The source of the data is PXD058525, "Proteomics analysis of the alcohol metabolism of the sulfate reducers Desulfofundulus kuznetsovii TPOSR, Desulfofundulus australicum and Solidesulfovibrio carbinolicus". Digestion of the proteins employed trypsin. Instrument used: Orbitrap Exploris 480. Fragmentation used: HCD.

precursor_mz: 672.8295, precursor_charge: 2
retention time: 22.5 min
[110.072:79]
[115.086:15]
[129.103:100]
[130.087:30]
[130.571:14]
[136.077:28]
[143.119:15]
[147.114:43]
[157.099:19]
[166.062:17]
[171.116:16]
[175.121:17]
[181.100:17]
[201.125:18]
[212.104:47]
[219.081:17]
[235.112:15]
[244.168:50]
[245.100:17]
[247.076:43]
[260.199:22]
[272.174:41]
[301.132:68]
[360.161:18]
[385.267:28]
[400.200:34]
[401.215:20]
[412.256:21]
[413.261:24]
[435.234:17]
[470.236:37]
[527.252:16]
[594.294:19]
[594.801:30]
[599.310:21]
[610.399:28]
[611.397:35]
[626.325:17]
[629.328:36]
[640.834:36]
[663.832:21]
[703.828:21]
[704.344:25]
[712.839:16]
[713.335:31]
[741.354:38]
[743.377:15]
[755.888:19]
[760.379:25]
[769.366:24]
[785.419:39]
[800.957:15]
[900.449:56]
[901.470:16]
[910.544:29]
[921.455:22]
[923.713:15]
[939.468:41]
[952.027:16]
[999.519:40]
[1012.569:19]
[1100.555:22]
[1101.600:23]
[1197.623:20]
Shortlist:
1. M[+15.9949]PTVDGVIDEPR, probability 0.99
Chemical formula: C56H93N15O21S
Monoisotopic mass: 1343.6391 Da
Precursor error: +4.0 ppm
Intensity explained: 22%
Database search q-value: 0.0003
Protein match: Aldo/keto reductase (C3Y92_07475, A0A4P6HKP2)
Observed mass: 1343.644 Da
Order not fixed by the main ion series: G6-V7, I8-D9
Fragment annotation:
y1 175.121
b2-CH4SO 181.100
b2 245.100
y2 272.174
y3 401.215
y11++ 599.310
y5 629.328
parent-CH4SO++ 640.834
parent-H2O++ 663.832
y7 785.419
y8 900.449
y9 999.519
y10 1100.555
y11 1197.623